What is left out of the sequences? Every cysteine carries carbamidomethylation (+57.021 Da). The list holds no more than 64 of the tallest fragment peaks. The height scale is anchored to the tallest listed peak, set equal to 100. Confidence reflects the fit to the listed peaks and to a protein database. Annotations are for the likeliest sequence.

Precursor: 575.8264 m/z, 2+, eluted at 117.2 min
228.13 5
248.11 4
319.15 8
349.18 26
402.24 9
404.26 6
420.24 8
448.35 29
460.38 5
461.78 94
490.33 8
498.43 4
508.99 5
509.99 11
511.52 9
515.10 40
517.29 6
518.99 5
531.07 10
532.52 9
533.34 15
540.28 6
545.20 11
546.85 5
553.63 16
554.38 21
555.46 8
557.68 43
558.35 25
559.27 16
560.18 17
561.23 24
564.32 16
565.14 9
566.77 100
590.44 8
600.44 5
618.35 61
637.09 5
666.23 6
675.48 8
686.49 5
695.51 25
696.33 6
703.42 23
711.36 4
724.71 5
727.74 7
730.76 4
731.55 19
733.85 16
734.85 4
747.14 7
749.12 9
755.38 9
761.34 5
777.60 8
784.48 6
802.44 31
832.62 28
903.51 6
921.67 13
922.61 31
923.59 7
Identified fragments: 248.11 [y2], 319.15 [b3], 349.18 [y3], 402.24 [b4-H2O], 420.24 [b4], 448.35 [y4], 490.33 [y9(2+)], 509.99 [y10-H2O(2+)], 518.99 [y10(2+)], 533.34 [b5], 566.77 [parent-H2O(2+)], 590.44 [b6], 600.44 [y6-H2O], 618.35 [y6], 703.42 [b7], 731.55 [y7], 784.48 [b8-H2O], 802.44 [b8], 832.62 [y8], 903.51 [b9]
Call: (+43.01)-AGFTLGIVTTK
P(correct): 80%
Next best: none close

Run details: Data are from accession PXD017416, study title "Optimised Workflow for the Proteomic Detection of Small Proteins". Sample organism: Bacillus subtilis subsp. subtilis str. 168. Recorded for this sample: strain: 168 trp+; material: cells; extract: Lys-C digest; method: LTQ Orbitrap Elite, CID. MS/MS fragmentation: CID. Fragment m/z values are accurate only to about 0.5.